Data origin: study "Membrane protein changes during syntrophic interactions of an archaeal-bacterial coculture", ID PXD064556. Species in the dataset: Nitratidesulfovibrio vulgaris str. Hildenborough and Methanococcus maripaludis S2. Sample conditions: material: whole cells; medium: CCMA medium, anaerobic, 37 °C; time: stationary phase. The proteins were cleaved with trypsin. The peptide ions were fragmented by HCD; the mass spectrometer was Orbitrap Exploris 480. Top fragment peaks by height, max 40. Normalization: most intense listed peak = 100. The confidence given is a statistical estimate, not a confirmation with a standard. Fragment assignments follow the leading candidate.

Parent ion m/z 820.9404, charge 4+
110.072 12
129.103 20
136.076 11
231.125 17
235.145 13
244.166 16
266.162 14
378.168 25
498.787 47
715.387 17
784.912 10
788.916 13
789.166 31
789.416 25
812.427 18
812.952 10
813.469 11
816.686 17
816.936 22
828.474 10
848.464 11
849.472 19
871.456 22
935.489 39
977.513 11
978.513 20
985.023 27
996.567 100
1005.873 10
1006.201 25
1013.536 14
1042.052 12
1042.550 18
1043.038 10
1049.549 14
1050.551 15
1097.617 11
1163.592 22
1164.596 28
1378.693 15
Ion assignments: y2+ +PK (244.166); y5+ +WRE (715.387); y6+ +L (828.474); y8+ +PA (996.567); y8++ (498.787); y9+ +T (1097.617); y26+++ (1005.873); y27++++ +H (788.916); b2+ +KH (266.162); b15++ (871.456); b16++ +Q (935.489); b17++ +V (985.023); b18++ +N (1042.052); y1-H2O+ (129.103); precursor-NH3++++ (816.686); immonium H (110.072); y27++++ iso1 (789.166); y27++++ iso2 (789.416); precursor-NH3++++ iso1 (816.936); y26+++ iso1 (1006.201); b18++ iso1 (1042.550)
Best hit: KHSQFISFPIRVDGEQVNTTPALWREPK (confidence 0.90)
Modified residues: none; Monoisotopic mass: 3279.7153 Da; Intensity explained: 63%; Bonds covered: 11 of 27; Neutral mass: 3279.732 Da